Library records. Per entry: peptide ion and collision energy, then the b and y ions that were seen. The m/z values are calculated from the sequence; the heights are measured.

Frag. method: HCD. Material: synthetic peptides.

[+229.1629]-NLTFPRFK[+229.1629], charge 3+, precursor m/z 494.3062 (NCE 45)
344.213 (100) (b1)
376.276 (38) (y1)
388.753 (7) (y4++)
457.297 (73) (b2)
462.287 (3) (y5++)
479.787 (4) (b6++)
512.811 (3) (y6++)
523.344 (51) (y2)
558.345 (64) (b3)
569.353 (3) (y7++)
679.445 (1) (y3)
705.413 (18) (b4)
776.498 (5) (y4)
802.466 (3) (b5)
1024.614 (3) (y6)
1137.698 (2) (y7)

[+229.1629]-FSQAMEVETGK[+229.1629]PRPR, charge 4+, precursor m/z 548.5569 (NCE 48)
175.119 (14) (y1)
263.166 (3) (y4++)
272.172 (21) (y2)
313.873 (1) (y6+++)
347.556 (5) (y7+++)
377.239 (46) (b1)
423.593 (3) (y9+++)
464.271 (59) (b2)
470.306 (4) (y6++)
520.830 (9) (y7++)
525.326 (8) (y4)
585.351 (7) (y8++)
592.329 (100) (b3)
634.885 (7) (y9++)
663.366 (62) (b4)
699.407 (4) (y10++)
764.927 (2) (y11++)
794.407 (11) (b5)
800.446 (1) (y12++)
923.449 (6) (b6)

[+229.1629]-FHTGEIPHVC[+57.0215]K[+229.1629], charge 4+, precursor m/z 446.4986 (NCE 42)
257.652 (39) (b2++)
268.657 (7) (y2++)
290.500 (1) (y5+++)
308.176 (21) (b3++)
318.191 (1) (y3++)
336.687 (29) (b4++)
376.276 (54) (y1)
377.239 (100) (b1)
386.720 (37) (y4++)
401.208 (83) (b5++)
435.247 (34) (y5++)
457.750 (10) (b6++)
506.277 (1) (b7++)
514.298 (26) (b2)
536.306 (98) (y2)
615.345 (3) (b3)
635.375 (45) (y3)
672.367 (5) (b4)
772.434 (9) (y4)
801.409 (20) (b5)
869.486 (9) (y5)
914.493 (4) (b6)

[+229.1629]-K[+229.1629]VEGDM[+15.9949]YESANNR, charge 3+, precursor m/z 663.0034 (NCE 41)
175.119 (20) (y1)
289.162 (4) (y2)
294.218 (15) (b1++)
343.752 (10) (b2++)
403.205 (3) (y3)
408.273 (22) (b3++)
436.784 (4) (b4++)
474.242 (9) (y4)
494.297 (100) (b5++)
561.274 (28) (y5)
567.815 (9) (b6++)
587.428 (6) (b1)
649.347 (3) (b7++)
686.497 (1) (b2)
690.317 (13) (y6)
713.868 (2) (b8++)
757.384 (1) (b9++)
815.539 (1) (b3)
853.380 (14) (y7)
987.588 (7) (b5)
1000.415 (1) (y8)

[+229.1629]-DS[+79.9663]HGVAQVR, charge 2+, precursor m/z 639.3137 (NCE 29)
175.119 (55) (y1)
274.187 (16) (y2)
345.197 (100) (b1)
402.246 (15) (y3)
473.283 (36) (y4)
512.195 (57) (b2)
629.373 (29) (y6)
766.432 (99) (y7)
805.344 (20) (b5)
933.430 (63) (y8)
1004.440 (18) (b7)
1103.508 (17) (b8)

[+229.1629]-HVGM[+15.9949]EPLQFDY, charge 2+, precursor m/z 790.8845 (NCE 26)
182.081 (7) (y1)
297.108 (9) (y2)
367.229 (9) (b1)
400.202 (14) (b5++)
444.177 (10) (y3)
448.729 (33) (b6++)
466.298 (13) (b2)
505.271 (34) (b7++)
523.319 (6) (b3)
569.300 (100) (b8++)
572.235 (9) (y4)
642.834 (28) (b9++)
670.354 (12) (b4)
700.348 (57) (b10++)
799.397 (74) (b5)
896.450 (3) (b6)
911.415 (2) (y7)
1009.534 (43) (b7)
1115.471 (1) (y9)
1137.592 (28) (b8)
1284.661 (2) (b9)
1399.688 (1) (b10)

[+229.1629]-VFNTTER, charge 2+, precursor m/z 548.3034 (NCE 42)
175.119 (100) (y1)
304.162 (8) (y2)
329.239 (37) (b1)
405.209 (6) (y3)
476.307 (28) (b2)
590.350 (31) (b3)
620.300 (6) (y5)
691.398 (15) (b4)
767.368 (19) (y6)
792.445 (7) (b5)

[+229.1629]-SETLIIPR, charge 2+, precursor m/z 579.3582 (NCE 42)
175.119 (28) (y1)
272.172 (43) (y2)
317.202 (10) (b1)
385.256 (12) (y3)
446.245 (22) (b2)
547.292 (39) (b3)
660.377 (100) (b4)
773.461 (74) (b5)
841.514 (11) (y7)
886.545 (12) (b6)

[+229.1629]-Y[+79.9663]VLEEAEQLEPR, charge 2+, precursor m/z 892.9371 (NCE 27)
175.119 (7) (y1)
272.172 (100) (y2)
401.214 (12) (y3)
473.200 (15) (b1)
514.298 (6) (y4)
572.268 (13) (b2)
642.357 (20) (y5)
685.352 (9) (b3)
771.400 (6) (y6)
814.395 (19) (b4)
842.437 (16) (y7)
943.438 (16) (b5)
971.479 (14) (y8)
1014.475 (7) (b6)
1100.522 (6) (y9)
1143.517 (14) (b7)
1213.606 (6) (y10)
1271.576 (5) (b8)
1312.674 (7) (y11)
1384.660 (6) (b9)
1513.703 (34) (b10)

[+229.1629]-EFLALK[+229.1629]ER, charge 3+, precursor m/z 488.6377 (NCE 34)
175.119 (100) (y1)
304.162 (5) (y2)
331.213 (13) (y3++)
359.213 (30) (b1)
387.755 (5) (y4++)
423.274 (8) (y5++)
479.816 (9) (y6++)
506.281 (49) (b2)
553.350 (39) (y7++)
580.876 (44) (b6++)
619.365 (43) (b3)
645.397 (83) (b7++)
661.419 (5) (y3)
690.402 (47) (b4)
774.503 (6) (y4)
803.486 (14) (b5)
845.541 (10) (y5)
958.625 (5) (y6)
1105.693 (5) (y7)

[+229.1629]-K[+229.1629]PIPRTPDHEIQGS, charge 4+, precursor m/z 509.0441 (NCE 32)
106.050 (6) (y1)
163.071 (6) (y2)
291.130 (2) (y3)
294.218 (5) (b1++)
399.286 (2) (b3++)
455.287 (27) (b8+++)
500.973 (36) (b9+++)
543.987 (100) (b10+++)
581.682 (24) (b11+++)
624.368 (7) (b12+++)
643.375 (1) (b13+++)
682.427 (5) (b8++)
750.956 (2) (b9++)
815.477 (4) (b10++)
872.020 (1) (b11++)

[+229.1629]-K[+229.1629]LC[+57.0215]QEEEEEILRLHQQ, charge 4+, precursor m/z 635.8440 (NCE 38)
147.076 (73) (y1)
275.135 (13) (y2)
294.218 (17) (b1++)
350.760 (23) (b2++)
412.194 (12) (y3)
430.775 (30) (b3++)
494.804 (36) (b4++)
525.278 (5) (y4)
559.326 (75) (b5++)
587.428 (8) (b1)
623.847 (83) (b6++)
672.699 (95) (b12+++)
681.379 (15) (y5)
688.368 (79) (b7++)
710.394 (34) (b13+++)
752.890 (73) (b8++)
756.080 (100) (b14+++)
794.463 (27) (y6)
798.767 (14) (b15+++)
817.411 (73) (b9++)
873.953 (16) (b10++)
907.547 (11) (y7)
930.495 (10) (b11++)
1008.545 (5) (b12++)
1036.590 (6) (y8)
1065.088 (8) (b13++)
1165.632 (4) (y9)